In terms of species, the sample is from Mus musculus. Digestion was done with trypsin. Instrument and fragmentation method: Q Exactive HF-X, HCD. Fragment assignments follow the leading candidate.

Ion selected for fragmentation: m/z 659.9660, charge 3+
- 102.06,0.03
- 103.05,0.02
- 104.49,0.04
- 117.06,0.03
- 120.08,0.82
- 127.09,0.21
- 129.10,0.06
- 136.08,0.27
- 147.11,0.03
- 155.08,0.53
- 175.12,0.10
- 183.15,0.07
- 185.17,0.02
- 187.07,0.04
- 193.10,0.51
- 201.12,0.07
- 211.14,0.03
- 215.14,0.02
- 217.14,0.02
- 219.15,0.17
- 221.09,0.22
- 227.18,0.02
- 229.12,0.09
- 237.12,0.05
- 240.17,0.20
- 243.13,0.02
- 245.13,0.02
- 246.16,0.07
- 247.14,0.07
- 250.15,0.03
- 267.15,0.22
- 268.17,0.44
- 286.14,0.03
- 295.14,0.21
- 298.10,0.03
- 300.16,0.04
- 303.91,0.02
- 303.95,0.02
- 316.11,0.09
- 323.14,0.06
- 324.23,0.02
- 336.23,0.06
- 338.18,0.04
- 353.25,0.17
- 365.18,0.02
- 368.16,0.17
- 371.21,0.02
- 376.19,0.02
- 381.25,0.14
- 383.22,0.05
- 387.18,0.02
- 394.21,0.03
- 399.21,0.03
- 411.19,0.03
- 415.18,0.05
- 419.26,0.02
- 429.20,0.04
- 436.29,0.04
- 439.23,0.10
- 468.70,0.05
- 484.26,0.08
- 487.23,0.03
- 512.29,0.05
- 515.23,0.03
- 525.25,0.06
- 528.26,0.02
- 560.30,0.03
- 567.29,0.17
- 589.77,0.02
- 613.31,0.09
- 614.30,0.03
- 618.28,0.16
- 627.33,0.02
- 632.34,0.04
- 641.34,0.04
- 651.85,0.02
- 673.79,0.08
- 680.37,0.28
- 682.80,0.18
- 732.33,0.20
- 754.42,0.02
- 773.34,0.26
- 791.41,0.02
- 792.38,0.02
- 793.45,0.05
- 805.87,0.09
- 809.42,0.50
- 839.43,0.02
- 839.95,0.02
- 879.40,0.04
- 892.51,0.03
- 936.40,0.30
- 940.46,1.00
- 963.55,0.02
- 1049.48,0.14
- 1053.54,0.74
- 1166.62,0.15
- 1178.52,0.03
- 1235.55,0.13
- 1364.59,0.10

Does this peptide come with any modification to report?
Reportable modification: yes; carbamidomethylation on C11.

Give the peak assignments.
175.12 (y1 +R); 246.16 (y2 +A); 383.22 (y3 +H); 484.26 (y4 +T); 613.31 (y5 +E); 773.34 (y6 +C[Carbamidomethyl]); 936.40 (y7 +Y); 468.70 (y7++); 1049.48 (y8 +L); 525.25 (y8++); 1178.52 (y9 +E); 589.77 (y9++); 1235.55 (y10 +G); 618.28 (y10++); 1364.59 (y11 +E); 682.80 (y11++); 732.33 (y12++ +V); 805.87 (y13++ +F); 879.40 (y14++ +F); 221.09 (b2 +GY); 368.16 (b3 +F); 515.23 (b4 +F); 614.30 (b5 +V); 673.79 (y11-H2O++); 193.10 (a2); 487.23 (a4); 286.14 (int VEG); 298.10 (int EGE-H2O); 300.16 (int GEL); 316.11 (int EGE); 376.19 (int FVE); 394.21 (int FFV); 415.18 (int VEGE); 429.20 (int EGEL); 102.06 (imm. E); 120.08 (imm. F); 136.08 (imm. Y)

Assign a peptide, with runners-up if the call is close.
GYFFVEGELYC[Carbamidomethyl]ETHAR
Probability: 0.99
Also possible: none
Probable co-eluting peptide: GPILMELQTYR (2+, m/z 660.85): 155.08 (b2); 268.17 (b3); 338.18 (y2); 381.25 (b4); 439.23 (y3); 512.29 (b5); 567.29 (y4); 641.34 (b6); 680.37 (y5); 754.42 (b7); 809.42 (y6); 940.46 (y7); 1053.54 (y8); 1166.62 (y9)